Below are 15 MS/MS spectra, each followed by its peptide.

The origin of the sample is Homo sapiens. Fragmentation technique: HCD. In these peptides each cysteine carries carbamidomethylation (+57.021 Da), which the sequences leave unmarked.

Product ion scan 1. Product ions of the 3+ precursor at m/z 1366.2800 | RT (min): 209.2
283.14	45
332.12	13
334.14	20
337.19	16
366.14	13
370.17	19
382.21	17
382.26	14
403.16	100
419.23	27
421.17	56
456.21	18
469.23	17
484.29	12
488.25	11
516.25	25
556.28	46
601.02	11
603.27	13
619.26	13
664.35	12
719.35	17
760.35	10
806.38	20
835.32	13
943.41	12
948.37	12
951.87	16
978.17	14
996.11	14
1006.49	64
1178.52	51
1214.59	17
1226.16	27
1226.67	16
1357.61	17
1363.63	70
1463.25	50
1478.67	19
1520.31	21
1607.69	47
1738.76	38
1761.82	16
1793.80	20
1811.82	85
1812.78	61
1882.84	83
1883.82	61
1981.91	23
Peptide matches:
  ADFSISPN[+0.9840]AVSAEEDGYTLFVAGFEDGGAGDSLSYHSGQK	fairly confident
Elemental formula: C179H258N44O67; Cleavages seen: 15 of 39; Precursor neutral mass: 4095.818 Da
What each peak is: 403.16 -> b4-H2O, 1811.82 -> y18, 1882.84 -> y19, 1363.63 -> y14, 1006.49 -> y9, 421.17 -> b4, 1178.52 -> y11, 1607.69 -> y16, 556.28 -> y5, 1738.76 -> y34^2, 419.23 -> y4, 516.25 -> b5-H2O, 1981.91 -> y20, 1793.80 -> y18-H2O, 806.38 -> y7, 334.14 -> b3, 1478.67 -> y15, 719.35 -> y6, 603.27 -> b6-H2O

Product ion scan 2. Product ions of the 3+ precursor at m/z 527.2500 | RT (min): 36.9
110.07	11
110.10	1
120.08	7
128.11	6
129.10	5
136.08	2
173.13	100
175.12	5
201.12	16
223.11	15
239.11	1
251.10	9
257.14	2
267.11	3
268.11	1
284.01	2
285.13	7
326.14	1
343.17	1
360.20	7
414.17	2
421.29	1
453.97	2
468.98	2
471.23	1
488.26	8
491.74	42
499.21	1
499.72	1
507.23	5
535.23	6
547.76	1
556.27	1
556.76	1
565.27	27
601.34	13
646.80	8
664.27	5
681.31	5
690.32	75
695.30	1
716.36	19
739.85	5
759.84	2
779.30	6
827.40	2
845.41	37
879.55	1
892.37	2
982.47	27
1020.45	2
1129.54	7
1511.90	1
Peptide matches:
  TVSYFHEDLQGQR	confident
Elemental formula: C69H102N20O23; Cleavages seen: 11 of 12; Precursor neutral mass: 1578.728 Da
What each peak is: 173.13 -> a2, 690.32 -> y11^2, 491.74 -> y8^2, 845.41 -> y7, 982.47 -> y8, 565.27 -> y9^2, 716.36 -> y6, 201.12 -> b2, 223.11 -> internal SY-CO, 601.34 -> y5, 110.07 -> Imm-H, 251.10 -> internal SY, 646.80 -> y10^2, 488.26 -> y4, 285.13 -> internal FH, 360.20 -> y3, 120.08 -> Imm-F, 1129.54 -> y9, 535.23 -> internal SYFH, 681.31 -> y11-H2O^2, 175.12 -> y1, 739.85 -> y12^2, 267.11 -> internal HE, 257.14 -> internal FH-CO, 414.17 -> internal FHE, 136.08 -> Imm-Y, 827.40 -> y7-H2O, 556.76 -> y9-NH3^2, 471.23 -> y4-NH3, 239.11 -> internal HE-CO, 556.27 -> y9-H2O^2, 343.17 -> y3-NH3

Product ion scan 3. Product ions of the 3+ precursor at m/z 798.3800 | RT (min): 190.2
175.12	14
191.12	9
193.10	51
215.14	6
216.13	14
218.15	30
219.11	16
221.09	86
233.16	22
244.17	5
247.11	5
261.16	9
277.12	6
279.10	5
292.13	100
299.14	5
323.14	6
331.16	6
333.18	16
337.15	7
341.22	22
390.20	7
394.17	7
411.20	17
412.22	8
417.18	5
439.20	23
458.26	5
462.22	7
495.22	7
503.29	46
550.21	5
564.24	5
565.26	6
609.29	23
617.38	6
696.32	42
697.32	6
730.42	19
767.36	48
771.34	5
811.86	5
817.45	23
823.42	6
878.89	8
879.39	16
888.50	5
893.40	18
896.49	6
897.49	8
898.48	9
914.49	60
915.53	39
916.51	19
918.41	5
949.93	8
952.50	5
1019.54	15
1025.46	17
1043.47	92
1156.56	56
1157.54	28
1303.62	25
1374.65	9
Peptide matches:
  [+42.0106]-NQNGKSKGYAFIEFASFEDAK	fairly confident
Elemental formula: C108H157N27O35; Cleavages seen: 10 of 20; Precursor neutral mass: 2392.118 Da
What each peak is: 292.13 -> internal GYA, 1043.47 -> y9, 1156.56 -> y10, 767.36 -> y7, 696.32 -> y6, 218.15 -> y2, 1303.62 -> y11, 609.29 -> y5, 439.20 -> internal GYAF, 1025.46 -> y9-H2O, 333.18 -> y3, 1374.65 -> y12, 390.20 -> internal FIE, 462.22 -> y4

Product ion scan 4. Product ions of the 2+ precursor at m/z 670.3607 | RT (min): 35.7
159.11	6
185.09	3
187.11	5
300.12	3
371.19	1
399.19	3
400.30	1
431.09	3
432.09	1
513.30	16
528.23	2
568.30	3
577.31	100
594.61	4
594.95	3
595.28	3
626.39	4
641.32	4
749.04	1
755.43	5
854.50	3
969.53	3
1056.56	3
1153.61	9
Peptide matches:
  SVPSDVELPPTAK	confident
Elemental formula: C59H98N14O21; Cleavages seen: 7 of 12; Precursor neutral mass: 1338.707 Da
What each peak is: 577.31 -> y11^2, 513.30 -> y5, 1153.61 -> y11, 159.11 -> a2, 755.43 -> y7, 187.11 -> b2, 641.32 -> internal PSDVEL, 626.39 -> y6, 399.19 -> internal VPSD, 969.53 -> y9, 568.30 -> y11-H2O^2, 1056.56 -> y10, 854.50 -> y8, 185.09 -> internal PS, 300.12 -> internal PSD, 528.23 -> internal PSDVE, 371.19 -> b4

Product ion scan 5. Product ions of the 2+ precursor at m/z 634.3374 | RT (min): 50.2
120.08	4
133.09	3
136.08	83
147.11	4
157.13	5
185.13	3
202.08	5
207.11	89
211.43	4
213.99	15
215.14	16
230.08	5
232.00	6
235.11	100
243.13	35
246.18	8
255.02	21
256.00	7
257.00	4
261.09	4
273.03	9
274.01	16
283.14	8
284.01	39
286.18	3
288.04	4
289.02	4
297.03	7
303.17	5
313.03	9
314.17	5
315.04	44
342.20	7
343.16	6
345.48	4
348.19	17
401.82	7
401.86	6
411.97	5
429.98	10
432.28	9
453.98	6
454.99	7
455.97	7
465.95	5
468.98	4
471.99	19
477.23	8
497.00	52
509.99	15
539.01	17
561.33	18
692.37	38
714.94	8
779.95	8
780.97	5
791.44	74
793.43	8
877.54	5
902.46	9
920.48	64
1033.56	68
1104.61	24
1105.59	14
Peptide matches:
  YALEVMESVVK	confident
Elemental formula: C57H94N12O18S; Cleavages seen: 9 of 10; Precursor neutral mass: 1266.660 Da
What each peak is: 235.11 -> b2, 207.11 -> a2, 136.08 -> Imm-Y, 791.44 -> y7, 1033.56 -> y9, 920.48 -> y8, 692.37 -> y6, 243.13 -> internal LE, 1104.61 -> y10, 561.33 -> y5, 348.19 -> b3, 215.14 -> internal LE-CO, 432.28 -> y4, 902.46 -> y8-H2O, 477.23 -> b4, 246.18 -> y2, 342.20 -> internal LEV, 157.13 -> internal AL-CO, 314.17 -> internal ALE, 261.09 -> internal ME, 147.11 -> y1, 185.13 -> internal AL, 286.18 -> internal SVV

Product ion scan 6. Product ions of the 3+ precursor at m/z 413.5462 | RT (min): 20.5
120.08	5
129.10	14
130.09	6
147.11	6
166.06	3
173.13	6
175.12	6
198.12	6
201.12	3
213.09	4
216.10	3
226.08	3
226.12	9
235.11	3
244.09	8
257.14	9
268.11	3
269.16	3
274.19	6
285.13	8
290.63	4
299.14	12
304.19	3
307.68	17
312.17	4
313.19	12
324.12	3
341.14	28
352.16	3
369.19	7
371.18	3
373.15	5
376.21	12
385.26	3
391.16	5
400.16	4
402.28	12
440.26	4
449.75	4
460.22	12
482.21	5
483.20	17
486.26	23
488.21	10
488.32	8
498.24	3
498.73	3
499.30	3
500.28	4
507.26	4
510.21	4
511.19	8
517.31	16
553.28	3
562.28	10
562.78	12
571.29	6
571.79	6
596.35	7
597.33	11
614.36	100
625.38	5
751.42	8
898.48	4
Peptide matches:
  PQDFHPDRVK	confident
Elemental formula: C55H83N17O16; Cleavages seen: 8 of 9; Precursor neutral mass: 1237.617 Da
What each peak is: 614.36 -> y5, 341.14 -> b3, 307.68 -> y5^2, 517.31 -> y4, 129.10 -> y1-H2O, 402.28 -> y3, 460.22 -> a4, 376.21 -> y6^2, 562.78 -> y9-NH3^2, 597.33 -> y5-NH3, 488.21 -> b4, 562.28 -> y9-H2O^2, 257.14 -> internal FH-CO, 226.12 -> b2, 751.42 -> y6, 285.13 -> internal FH, 244.09 -> internal QD, 596.35 -> y5-H2O, 369.19 -> internal PDR, 130.09 -> y1-NH3, 198.12 -> a2, 571.79 -> y9^2 M+1, 147.11 -> y1, 571.29 -> y9^2, 391.16 -> internal QDF, 120.08 -> Imm-F, 898.48 -> y7, 213.09 -> internal PD, 449.75 -> y7^2, 400.16 -> internal DFH, 500.28 -> y4-NH3, 507.26 -> y8^2, 385.26 -> y3-NH3, 216.10 -> internal QD-CO, 324.12 -> b3-NH3, 499.30 -> y4-H2O

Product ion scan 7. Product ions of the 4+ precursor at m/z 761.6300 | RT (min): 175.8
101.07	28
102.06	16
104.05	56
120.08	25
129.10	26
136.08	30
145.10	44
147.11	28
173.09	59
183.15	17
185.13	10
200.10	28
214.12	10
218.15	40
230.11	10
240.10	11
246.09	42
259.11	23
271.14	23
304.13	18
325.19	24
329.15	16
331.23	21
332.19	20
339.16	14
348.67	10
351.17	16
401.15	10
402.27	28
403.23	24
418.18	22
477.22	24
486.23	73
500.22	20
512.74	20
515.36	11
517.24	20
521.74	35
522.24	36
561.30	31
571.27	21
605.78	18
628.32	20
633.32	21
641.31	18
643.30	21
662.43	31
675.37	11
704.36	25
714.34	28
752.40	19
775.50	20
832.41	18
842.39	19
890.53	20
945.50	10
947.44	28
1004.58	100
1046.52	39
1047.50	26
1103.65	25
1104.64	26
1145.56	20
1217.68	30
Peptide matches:
  ADDNSLLFMETSAKTAMNVNDLFLAIAK	fairly confident
Elemental formula: C133H215N33O44S2; Cleavages seen: 11 of 27; Precursor neutral mass: 3042.491 Da
What each peak is: 1004.58 -> y9, 104.05 -> Imm-M, 218.15 -> y2, 662.43 -> y6, 1217.68 -> y11, 147.11 -> y1, 402.27 -> y4, 129.10 -> y1-H2O, 120.08 -> Imm-F, 1103.65 -> y10, 418.18 -> internal TAMN, 331.23 -> y3, 775.50 -> y7, 890.53 -> y8, 752.40 -> y14-NH3^2, 304.13 -> internal TAM, 102.06 -> Imm-E, 329.15 -> internal VND, 515.36 -> y5

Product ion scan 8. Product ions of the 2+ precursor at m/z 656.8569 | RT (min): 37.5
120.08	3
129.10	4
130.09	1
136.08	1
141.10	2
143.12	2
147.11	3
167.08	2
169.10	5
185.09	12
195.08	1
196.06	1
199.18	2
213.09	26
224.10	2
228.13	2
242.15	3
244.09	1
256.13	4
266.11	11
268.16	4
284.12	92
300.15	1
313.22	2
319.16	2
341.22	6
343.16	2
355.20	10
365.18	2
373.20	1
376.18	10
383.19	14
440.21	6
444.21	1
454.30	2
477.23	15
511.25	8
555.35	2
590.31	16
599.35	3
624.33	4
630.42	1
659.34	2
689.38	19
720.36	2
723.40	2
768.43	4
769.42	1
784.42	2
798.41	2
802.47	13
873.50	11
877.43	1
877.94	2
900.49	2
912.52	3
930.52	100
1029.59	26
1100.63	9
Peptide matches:
  DPAVGAIVLTGGDK	confident
Elemental formula: C57H97N15O20; Cleavages seen: 12 of 13; Precursor neutral mass: 1311.699 Da
What each peak is: 930.52 -> y10, 284.12 -> b3, 1029.59 -> y11, 213.09 -> b2, 689.38 -> y7, 590.31 -> y6, 477.23 -> y5, 383.19 -> b4, 802.47 -> y8, 185.09 -> a2, 873.50 -> y9, 266.11 -> b3-H2O, 355.20 -> a4, 376.18 -> y4, 1100.63 -> y12, 511.25 -> b6, 440.21 -> b5, 341.22 -> internal VGAI, 169.10 -> internal PA, 256.13 -> a3, 624.33 -> b7, 129.10 -> y1-H2O, 268.16 -> internal PAV, 599.35 -> y13^2, 147.11 -> y1, 242.15 -> internal GAI, 141.10 -> internal PA-CO, 723.40 -> b8, 228.13 -> internal AVG, 319.16 -> y3, 365.18 -> b4-H2O, 195.08 -> b2-H2O, 130.09 -> y1-NH3

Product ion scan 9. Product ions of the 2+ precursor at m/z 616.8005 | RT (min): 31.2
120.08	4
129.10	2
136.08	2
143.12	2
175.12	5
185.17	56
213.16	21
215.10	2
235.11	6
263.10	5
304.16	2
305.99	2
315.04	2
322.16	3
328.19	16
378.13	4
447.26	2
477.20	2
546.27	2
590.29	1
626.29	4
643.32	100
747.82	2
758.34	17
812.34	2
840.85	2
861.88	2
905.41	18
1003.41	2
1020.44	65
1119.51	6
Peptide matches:
  LVDFDPNQER	confident
Elemental formula: C53H81N15O19; Cleavages seen: 8 of 9; Precursor neutral mass: 1231.586 Da
What each peak is: 643.32 -> y5, 1020.44 -> y8, 185.17 -> a2, 213.16 -> b2, 905.41 -> y7, 758.34 -> y6, 328.19 -> b3, 235.11 -> internal DF-CO, 1119.51 -> y9, 175.12 -> y1, 263.10 -> internal DF, 626.29 -> y5-NH3, 120.08 -> Imm-F, 378.13 -> internal DFD, 322.16 -> y5^2, 546.27 -> y4, 215.10 -> internal VD, 1003.41 -> y8-NH3, 477.20 -> internal VDFD, 304.16 -> y2, 590.29 -> b5

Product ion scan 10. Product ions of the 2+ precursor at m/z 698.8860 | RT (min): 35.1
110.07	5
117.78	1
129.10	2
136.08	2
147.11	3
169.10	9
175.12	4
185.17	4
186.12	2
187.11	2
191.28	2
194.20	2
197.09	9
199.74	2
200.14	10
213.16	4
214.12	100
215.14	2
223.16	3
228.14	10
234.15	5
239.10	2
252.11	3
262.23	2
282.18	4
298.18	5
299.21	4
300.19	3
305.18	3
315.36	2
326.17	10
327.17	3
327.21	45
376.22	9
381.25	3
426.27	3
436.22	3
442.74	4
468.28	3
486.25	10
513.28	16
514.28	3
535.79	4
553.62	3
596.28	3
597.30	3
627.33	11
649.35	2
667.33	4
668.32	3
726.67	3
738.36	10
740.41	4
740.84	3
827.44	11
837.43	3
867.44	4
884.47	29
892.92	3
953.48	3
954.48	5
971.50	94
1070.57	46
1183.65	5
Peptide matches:
  VNIVSGSLNHAASK	confident
Elemental formula: C59H101N19O20; Cleavages seen: 13 of 13; Precursor neutral mass: 1395.757 Da
What each peak is: 214.12 -> b2, 971.50 -> y10, 1070.57 -> y11, 327.21 -> b3, 884.47 -> y9, 513.28 -> y5, 827.44 -> y8, 627.33 -> y6, 200.14 -> internal NI-CO, 228.14 -> internal NI, 486.25 -> y10^2, 197.09 -> b2-NH3, 376.22 -> y4, 169.10 -> internal VS-H2O, 234.15 -> y2, 110.07 -> Imm-H, 954.48 -> y10-NH3, 1183.65 -> y12, 213.16 -> internal IV, 867.44 -> y9-NH3, 299.21 -> a3, 740.41 -> y7, 185.17 -> internal IV-CO, 282.18 -> internal IVS-H2O, 535.79 -> y11^2, 442.74 -> y9^2, 147.11 -> y1, 305.18 -> y3, 300.19 -> internal IVS, 953.48 -> y10-H2O, 426.27 -> b4, 252.11 -> internal NH, 649.35 -> y13^2, 186.12 -> a2, 129.10 -> y1-H2O, 187.11 -> internal VS

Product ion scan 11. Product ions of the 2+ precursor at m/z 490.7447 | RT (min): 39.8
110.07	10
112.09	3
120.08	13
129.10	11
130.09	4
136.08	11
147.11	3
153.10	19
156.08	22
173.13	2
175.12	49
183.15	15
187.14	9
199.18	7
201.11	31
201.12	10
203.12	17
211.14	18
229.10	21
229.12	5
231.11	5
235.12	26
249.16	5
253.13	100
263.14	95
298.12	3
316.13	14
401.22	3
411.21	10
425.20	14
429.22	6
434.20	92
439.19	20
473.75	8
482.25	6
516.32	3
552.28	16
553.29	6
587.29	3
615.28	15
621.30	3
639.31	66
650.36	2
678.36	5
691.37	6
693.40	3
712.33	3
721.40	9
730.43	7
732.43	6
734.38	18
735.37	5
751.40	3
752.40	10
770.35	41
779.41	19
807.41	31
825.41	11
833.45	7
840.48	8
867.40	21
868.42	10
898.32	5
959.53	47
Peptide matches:
  IPMSLGEPH	confident
Elemental formula: C43H69N11O13S; Cleavages seen: 7 of 8; Precursor neutral mass: 979.475 Da
What each peak is: 253.13 -> y2, 434.20 -> y8^2, 639.31 -> y6, 770.35 -> y7, 807.41 -> b8-H2O, 201.11 -> internal PM-CO, 235.12 -> y2-H2O, 156.08 -> y1, 867.40 -> y8, 229.10 -> internal PM, 439.19 -> y4, 211.14 -> b2, 552.28 -> y5, 183.15 -> a2, 615.28 -> internal PMSLGE, 316.13 -> internal PMS, 425.20 -> y8-H2O^2, 825.41 -> b8, 110.07 -> Imm-H, 201.12 -> internal SL, 411.21 -> b4-H2O, 429.22 -> b4, 401.22 -> a4, 298.12 -> internal PMS-H2O, 621.30 -> y6-H2O, 173.13 -> internal SL-CO

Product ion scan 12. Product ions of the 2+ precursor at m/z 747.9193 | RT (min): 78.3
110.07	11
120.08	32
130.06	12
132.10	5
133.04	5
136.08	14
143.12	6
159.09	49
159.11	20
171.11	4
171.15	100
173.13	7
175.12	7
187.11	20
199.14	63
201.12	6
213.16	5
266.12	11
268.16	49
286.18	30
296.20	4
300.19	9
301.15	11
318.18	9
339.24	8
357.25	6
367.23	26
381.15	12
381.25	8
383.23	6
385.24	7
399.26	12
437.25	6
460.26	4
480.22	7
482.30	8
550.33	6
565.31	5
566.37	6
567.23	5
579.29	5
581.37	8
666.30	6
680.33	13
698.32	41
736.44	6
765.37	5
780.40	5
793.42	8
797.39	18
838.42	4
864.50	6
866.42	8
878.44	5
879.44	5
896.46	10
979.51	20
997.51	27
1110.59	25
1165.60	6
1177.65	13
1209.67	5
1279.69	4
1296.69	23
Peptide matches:
  VVSVLTVVHQDWL	confident
Elemental formula: C70H111N17O19; Cleavages seen: 9 of 12; Precursor neutral mass: 1493.824 Da
What each peak is: 171.15 -> a2, 199.14 -> b2, 159.09 -> Imm-W, 268.16 -> b3-H2O, 698.32 -> y5, 286.18 -> b3, 997.51 -> y8, 367.23 -> b4-H2O, 1110.59 -> y9, 1296.69 -> y11, 159.11 -> internal VS-CO, 187.11 -> internal VS, 797.39 -> y6, 1177.65 -> b11, 399.26 -> internal VSVL, 381.15 -> internal HQD, 110.07 -> Imm-H, 266.12 -> internal HQ, 896.46 -> y7, 318.18 -> y2, 300.19 -> internal SVL, 581.37 -> b6-H2O, 385.24 -> b4, 480.22 -> internal VHQD, 173.13 -> internal TV-CO, 201.12 -> internal TV, 357.25 -> a4, 437.25 -> internal TVVH, 879.44 -> y7-NH3, 1209.67 -> y10, 567.23 -> internal HQDW, 132.10 -> y1, 213.16 -> internal VL

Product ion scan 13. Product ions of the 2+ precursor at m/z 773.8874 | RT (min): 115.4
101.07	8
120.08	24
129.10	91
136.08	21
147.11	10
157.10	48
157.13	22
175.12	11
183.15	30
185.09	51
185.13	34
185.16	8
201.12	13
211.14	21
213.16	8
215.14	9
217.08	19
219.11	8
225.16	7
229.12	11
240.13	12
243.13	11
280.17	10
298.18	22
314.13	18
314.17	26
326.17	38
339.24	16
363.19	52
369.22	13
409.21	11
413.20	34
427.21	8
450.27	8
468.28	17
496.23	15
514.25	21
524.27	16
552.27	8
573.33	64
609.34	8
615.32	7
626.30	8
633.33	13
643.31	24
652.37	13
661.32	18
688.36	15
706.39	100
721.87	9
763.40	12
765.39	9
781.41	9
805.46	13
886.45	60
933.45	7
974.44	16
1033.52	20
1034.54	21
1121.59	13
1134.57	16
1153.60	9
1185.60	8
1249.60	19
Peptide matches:
  SPIDTFPTDPIKES	confident
Elemental formula: C69H107N15O25; Cleavages seen: 7 of 13; Precursor neutral mass: 1545.760 Da
What each peak is: 573.33 -> y5, 886.45 -> y8, 363.19 -> y3, 185.09 -> b2, 157.10 -> a2, 326.17 -> internal PID, 413.20 -> b4, 183.15 -> internal PI-CO, 643.31 -> b6-H2O, 120.08 -> Imm-F, 298.18 -> b3, 514.25 -> b5, 211.14 -> internal PI, 1033.52 -> y9, 1249.60 -> y11, 217.08 -> y2-H2O, 661.32 -> b6, 314.13 -> internal PTD, 468.28 -> internal PIKE, 339.24 -> internal PIK, 1134.57 -> y10, 974.44 -> b9, 524.27 -> internal PTDPI, 652.37 -> internal PTDPIK, 201.12 -> internal ID-CO, 633.33 -> a6, 229.12 -> internal ID, 280.17 -> b3-H2O

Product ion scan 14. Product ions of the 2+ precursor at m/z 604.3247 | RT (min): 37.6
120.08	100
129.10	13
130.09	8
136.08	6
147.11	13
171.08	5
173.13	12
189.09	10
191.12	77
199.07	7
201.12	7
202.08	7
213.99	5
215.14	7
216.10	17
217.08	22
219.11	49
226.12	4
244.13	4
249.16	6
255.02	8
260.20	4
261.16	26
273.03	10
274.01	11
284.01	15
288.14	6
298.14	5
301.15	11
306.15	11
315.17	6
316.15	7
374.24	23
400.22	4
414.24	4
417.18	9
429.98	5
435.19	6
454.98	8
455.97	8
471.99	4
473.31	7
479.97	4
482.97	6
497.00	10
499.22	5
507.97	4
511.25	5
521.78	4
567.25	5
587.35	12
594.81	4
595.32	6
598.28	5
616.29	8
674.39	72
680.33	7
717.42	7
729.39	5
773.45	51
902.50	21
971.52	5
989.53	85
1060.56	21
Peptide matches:
  FASEVSNVLNK	confident
Elemental formula: C53H86N14O18; Cleavages seen: 10 of 10; Precursor neutral mass: 1206.635 Da
What each peak is: 120.08 -> Imm-F, 989.53 -> y9, 191.12 -> a2, 674.39 -> y6, 773.45 -> y7, 219.11 -> b2, 261.16 -> y2, 374.24 -> y3, 217.08 -> internal SE, 902.50 -> y8, 1060.56 -> y10, 147.11 -> y1, 129.10 -> y1-H2O, 587.35 -> y5, 301.15 -> internal VSN, 306.15 -> b3, 189.09 -> internal SE-CO, 417.18 -> b4-H2O, 130.09 -> y1-NH3, 316.15 -> internal SEV, 473.31 -> y4, 199.07 -> internal SE-H2O, 202.08 -> internal SN, 435.19 -> b4, 595.32 -> prec-H2O^2, 288.14 -> b3-H2O, 298.14 -> internal SEV-H2O, 971.52 -> y9-H2O, 244.13 -> y2-NH3, 521.78 -> y10-H2O^2, 414.24 -> internal SNVL, 400.22 -> internal VSNV

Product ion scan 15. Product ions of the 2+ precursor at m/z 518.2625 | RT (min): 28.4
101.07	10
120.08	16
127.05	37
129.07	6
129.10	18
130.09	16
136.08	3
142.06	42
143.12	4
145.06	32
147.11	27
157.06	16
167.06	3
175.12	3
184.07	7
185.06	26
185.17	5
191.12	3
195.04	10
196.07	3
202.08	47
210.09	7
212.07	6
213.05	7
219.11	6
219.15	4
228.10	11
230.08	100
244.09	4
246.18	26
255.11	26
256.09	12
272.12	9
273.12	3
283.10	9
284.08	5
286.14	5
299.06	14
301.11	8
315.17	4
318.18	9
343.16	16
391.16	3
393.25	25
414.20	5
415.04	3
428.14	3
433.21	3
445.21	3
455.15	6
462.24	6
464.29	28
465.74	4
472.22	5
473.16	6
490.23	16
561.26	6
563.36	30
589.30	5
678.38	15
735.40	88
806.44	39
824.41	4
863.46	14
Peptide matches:
  [+43.0058]-EGAGDVAFVK	confident
Elemental formula: C45H70N12O16; Cleavages seen: 9 of 9; Precursor neutral mass: 1034.510 Da
What each peak is: 230.08 -> b2, 735.40 -> y7, 202.08 -> a2, 806.44 -> y8, 145.06 -> a1, 563.36 -> y5, 464.29 -> y4, 147.11 -> y1, 246.18 -> y2, 393.25 -> y3, 129.10 -> y1-H2O, 120.08 -> Imm-F, 343.16 -> internal AGDV, 130.09 -> y1-NH3, 678.38 -> y6, 863.46 -> y9, 101.07 -> internal GA-CO, 283.10 -> b3-H2O, 272.12 -> internal GDV, 318.18 -> internal VAF, 301.11 -> b3, 129.07 -> internal GA, 473.16 -> b5, 219.11 -> internal AF, 455.15 -> b5-H2O, 212.07 -> b2-H2O, 286.14 -> internal DVA, 244.09 -> internal AGD, 273.12 -> a3, 433.21 -> internal DVAF, 191.12 -> internal AF-CO